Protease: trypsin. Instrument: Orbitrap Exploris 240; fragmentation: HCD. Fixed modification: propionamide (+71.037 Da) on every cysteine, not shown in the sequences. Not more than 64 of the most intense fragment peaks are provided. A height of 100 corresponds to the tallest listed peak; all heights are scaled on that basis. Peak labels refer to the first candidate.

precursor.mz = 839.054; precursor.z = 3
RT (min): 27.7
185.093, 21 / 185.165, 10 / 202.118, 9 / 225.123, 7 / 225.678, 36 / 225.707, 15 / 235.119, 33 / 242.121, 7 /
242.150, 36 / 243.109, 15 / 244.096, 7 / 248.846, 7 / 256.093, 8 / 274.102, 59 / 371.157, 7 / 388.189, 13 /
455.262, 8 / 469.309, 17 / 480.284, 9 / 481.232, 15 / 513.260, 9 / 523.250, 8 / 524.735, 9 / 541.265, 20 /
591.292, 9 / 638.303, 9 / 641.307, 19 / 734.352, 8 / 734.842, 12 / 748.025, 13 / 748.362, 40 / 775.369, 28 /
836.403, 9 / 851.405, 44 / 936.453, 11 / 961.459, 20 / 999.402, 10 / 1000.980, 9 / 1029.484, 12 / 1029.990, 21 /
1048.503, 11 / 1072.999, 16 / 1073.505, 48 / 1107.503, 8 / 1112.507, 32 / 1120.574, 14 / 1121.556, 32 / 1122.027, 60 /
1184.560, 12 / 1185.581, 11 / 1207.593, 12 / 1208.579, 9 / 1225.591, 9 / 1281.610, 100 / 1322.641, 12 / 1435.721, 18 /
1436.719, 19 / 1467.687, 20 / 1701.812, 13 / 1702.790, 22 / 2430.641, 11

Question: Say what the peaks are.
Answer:
- 480.284: y4
- 1184.560: y10
- 1281.610: y11
- 641.307: y11 2+
- 1467.687: y12
- 734.352: y12 2+
- 1701.812: y14
- 851.405: y14 2+
- 936.453: y16 2+
- 1000.980: y17 2+
- 1029.484: y18 2+
- 1072.999: y19 2+
- 748.025: y20 3+
- 274.102: b3
- 371.157: b4
- 524.735: b11 2+
- 775.369: b15 2+
- 1112.507: y20-H2O 2+
- 256.093: b3-H2O
- 541.265: int PSGEGL
- 1029.990: y18 2+ M+1

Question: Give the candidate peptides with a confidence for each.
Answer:
* TGDPSGEGLPHWPAFDQNEGYLK - 99%